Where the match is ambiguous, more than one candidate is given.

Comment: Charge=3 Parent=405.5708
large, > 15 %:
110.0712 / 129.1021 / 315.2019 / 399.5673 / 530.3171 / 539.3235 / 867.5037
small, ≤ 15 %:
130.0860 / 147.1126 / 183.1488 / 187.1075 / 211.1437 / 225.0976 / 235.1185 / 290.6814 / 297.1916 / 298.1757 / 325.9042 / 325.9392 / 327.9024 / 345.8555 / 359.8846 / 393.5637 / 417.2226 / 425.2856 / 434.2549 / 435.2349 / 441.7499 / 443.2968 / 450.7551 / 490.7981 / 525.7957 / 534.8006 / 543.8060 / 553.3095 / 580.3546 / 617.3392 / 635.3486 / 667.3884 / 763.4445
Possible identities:
  HPLSLSHKPAK - 0.99
Precursor mass error: -2.1 ppm
Share of listed intensity explained: 85%
Order not fixed by the main ion series: P9-A10
Assigned peaks: imm(H) (110.07) | y1-H2O (129.10) | y1-NH3 (130.09) | y1 (147.11) | int PL-CO (183.15) | int PL (211.14) | int SH (225.10) | b2 (235.12) | y5++ (290.68) | y3-H2O (297.19) | y3-NH3 (298.18) | y3 (315.20) | y10+++ (359.88) | p-H2O+++ (399.57) | b4-H2O (417.22) | y4-H2O (425.29) | y8++ (434.25) | b4 (435.23) | b8-H2O++ (441.75) | y4 (443.30) | b8++ (450.76) | y9++ (490.80) | b10-H2O++ (525.80) | b10++ (534.80) | y10++ (539.32) | y5 (580.35) | b6-H2O (617.34) | b6 (635.35) | y6 (667.39) | y7-NH3 (763.44) | y8 (867.50)

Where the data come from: The sample: run type: standard. MS/MS fragmentation: HCD. The peptides are synthetic standards.